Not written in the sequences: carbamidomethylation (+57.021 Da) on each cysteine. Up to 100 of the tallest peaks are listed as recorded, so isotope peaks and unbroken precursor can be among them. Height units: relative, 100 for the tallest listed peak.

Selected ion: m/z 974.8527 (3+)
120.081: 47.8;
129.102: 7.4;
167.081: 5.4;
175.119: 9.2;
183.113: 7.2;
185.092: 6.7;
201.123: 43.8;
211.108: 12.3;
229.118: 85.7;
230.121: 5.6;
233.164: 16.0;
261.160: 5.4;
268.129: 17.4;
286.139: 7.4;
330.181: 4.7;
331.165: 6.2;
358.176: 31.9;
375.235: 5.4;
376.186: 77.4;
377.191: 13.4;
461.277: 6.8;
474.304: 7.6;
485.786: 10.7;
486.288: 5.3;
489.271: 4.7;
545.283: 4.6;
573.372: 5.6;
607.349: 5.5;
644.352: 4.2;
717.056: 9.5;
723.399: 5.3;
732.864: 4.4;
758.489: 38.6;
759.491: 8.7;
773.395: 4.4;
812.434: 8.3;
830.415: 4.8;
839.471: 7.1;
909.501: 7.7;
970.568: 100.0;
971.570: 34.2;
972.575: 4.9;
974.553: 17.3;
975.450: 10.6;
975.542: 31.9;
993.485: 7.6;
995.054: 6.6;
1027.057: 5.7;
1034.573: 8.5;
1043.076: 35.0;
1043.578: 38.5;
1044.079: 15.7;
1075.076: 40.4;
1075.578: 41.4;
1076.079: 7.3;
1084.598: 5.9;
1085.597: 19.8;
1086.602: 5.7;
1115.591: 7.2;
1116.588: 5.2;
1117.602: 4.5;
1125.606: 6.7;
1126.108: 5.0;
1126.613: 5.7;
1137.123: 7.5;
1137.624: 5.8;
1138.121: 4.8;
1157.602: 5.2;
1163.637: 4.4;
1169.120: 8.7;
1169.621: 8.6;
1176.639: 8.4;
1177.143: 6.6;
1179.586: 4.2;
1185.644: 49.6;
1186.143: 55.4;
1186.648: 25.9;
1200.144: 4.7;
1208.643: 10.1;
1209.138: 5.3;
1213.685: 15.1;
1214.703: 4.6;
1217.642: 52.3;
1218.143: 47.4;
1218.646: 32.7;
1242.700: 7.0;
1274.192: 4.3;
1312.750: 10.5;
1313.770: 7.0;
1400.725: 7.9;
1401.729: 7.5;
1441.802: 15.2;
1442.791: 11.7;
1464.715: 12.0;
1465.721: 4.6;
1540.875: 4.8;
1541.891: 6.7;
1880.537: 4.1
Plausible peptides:
  EVFLPSTPGLGM(+15.99)HVEVKDPDGKVVLSR, probability 0.99
Monoisotopic mass: 2921.5321 Da
Source protein: Transmembrane emp24 domain-containing protein 4 (TMED4, Q7Z7H5)
Location: 66-92
Protein's organism: Homo sapiens
Measured neutral mass: 2921.536 Da
Annotation:
imm. F	120.081
internal-PS-H2O	167.081
y1	175.119
internal-PS	185.092
a2	201.123
b2-H2O	211.108
b2	229.118
b2 13C	230.121
internal-FL-CO	233.164
internal-FL	261.160
internal-PST-H2O	268.129
internal-PST	286.139
b3-H2O	358.176
y3	375.235
b3	376.186
b3 13C	377.191
a4	461.277
y4	474.304
y9++	485.786
y9++ 13C	486.288
b4	489.271
y5	573.372
y11++	607.349
y7	758.489
y7 13C	759.491
y15++	839.471
y9	970.568
y9 13C	971.570
y9 13C2	972.575
y20-CH4SO++	1043.076
y20-CH4SO++ 13C	1043.578
y20-CH4SO++ 13C2	1044.079
y20++	1075.076
y20++ 13C	1075.578
y20++ 13C2	1076.079
y10	1085.597
y10 13C	1086.602
y21++	1125.606
y21++ 13C	1126.108
y21++ 13C2	1126.613
y22-CH4SO++	1137.123
y22-CH4SO++ 13C	1137.624
y22-CH4SO++ 13C2	1138.121
y22++	1169.120
y22++ 13C	1169.621
y23-CH4SO++	1185.644
y23-CH4SO++ 13C	1186.143
y23-CH4SO++ 13C2	1186.648
y23-H2O++	1208.643
y23-H2O++ 13C	1209.138
y11	1213.685
y23++	1217.642
y23++ 13C	1218.143
y23++ 13C2	1218.646
y24++	1274.192
y12	1312.750
y13	1441.802
y14	1540.875
y14 13C	1541.891

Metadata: Organism(s): Homo sapiens. The sample: clinical group: histologically normal; time: fetal; material: ovary; extract: basic reversed-phase peptide fractionation; method: basic reversed-phase fractionation, LTQ Orbitrap Elite; fraction: 17. Peptides were generated by digestion with trypsin. Fragmentation used: HCD.